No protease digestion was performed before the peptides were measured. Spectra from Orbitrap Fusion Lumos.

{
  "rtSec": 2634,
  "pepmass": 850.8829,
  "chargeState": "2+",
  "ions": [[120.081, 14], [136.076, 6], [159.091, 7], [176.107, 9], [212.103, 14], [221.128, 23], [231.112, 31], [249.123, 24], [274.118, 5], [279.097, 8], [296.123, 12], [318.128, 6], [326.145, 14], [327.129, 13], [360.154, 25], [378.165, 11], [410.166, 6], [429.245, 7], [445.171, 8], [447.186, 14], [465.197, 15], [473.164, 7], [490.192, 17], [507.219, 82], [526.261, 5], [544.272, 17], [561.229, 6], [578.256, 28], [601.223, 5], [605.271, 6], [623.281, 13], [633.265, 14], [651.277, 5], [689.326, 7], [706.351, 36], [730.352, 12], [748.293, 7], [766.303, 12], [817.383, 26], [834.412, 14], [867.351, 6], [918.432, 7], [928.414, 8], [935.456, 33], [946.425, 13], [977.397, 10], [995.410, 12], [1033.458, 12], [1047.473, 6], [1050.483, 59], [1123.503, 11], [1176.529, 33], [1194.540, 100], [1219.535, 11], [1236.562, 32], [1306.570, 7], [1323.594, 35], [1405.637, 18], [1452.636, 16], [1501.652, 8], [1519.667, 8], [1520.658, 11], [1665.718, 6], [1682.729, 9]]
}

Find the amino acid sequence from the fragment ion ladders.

The precursor m/z of 850.8829 at charge 2+ translates to a neutral mass of 1699.751 Da.

For the y series, read from the C-terminus and start from water plus a proton (19.018):
y2 296.123: +277.105 = possibly N + Y (order not shown)
y3 410.166: +114.043 = N
y4 507.219: +97.053 = P
y5 578.256: +71.037 = A
y6 706.351: +128.095 = K
y7 834.412: +128.061 = Q
y8 935.456: +101.044 = T
y9 1050.483: +115.027 = D
y10 1236.562: +186.079 = W
y11 1323.594: +87.032 = S
y12 1452.636: +129.042 = E
From the last y ion up to MH+: 248.12 = possibly F + T (order not shown)

b series read N-terminus first; origin at a proton (1.007):
b2 249.123: +248.116 = possibly F + T (order not shown)
b3 378.165: +129.042 = E
b4 465.197: +87.032 = S
b5 651.277: +186.080 = W
b6 766.303: +115.026 = D
b7 867.351: +101.048 = T
b8 995.410: +128.059 = Q
b9 1123.503: +128.093 = K
b10 1194.540: +71.037 = A
b12 1405.637: +211.097 = possibly N + P (order not shown)
b13 1519.667: +114.030 = N
What remains between the final b ion and the whole peptide (MH+, less water)? 163.08 = Y

From these steps alone: [248.116]ESWDTQKAPNNY.

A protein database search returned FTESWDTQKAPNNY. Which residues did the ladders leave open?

FT weighs 248.116, for the gap of 248.116.
The whole peptide comes to 1699.748 Da, against 1699.751 measured.

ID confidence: firm
Fragment assignments:
ion	m/z
Imm-F	120.081
Imm-Y	136.076
Imm-W	159.091
internal PN	212.103
a2	221.128
b2-H2O	231.112
b2	249.123
internal SW	274.118
y2-NH3	279.097
y2	296.123
internal TES	318.128
internal PNN	326.145
b3-H2O	360.154
b3	378.165
y3	410.166
internal TQKA	429.245
b4-H2O	447.186
b4	465.197
y4-NH3	490.192
y4	507.219
y5-NH3	561.229
y5	578.256
a5	623.281
b5-H2O	633.265
b5	651.277
y6-NH3	689.326
y6	706.351
b6-H2O	748.293
b6	766.303
y7-NH3	817.383
y7	834.412
b7	867.351
y8-NH3	918.432
y8	935.456
b8-H2O	977.397
b8	995.410
y9-NH3	1033.458
y9	1050.483
b9	1123.503
b10-H2O	1176.529
b10	1194.540
y10-NH3	1219.535
y10	1236.562
y11-NH3	1306.570
y11	1323.594
b12	1405.637
y12	1452.636
b13	1519.667
b13 13C	1520.658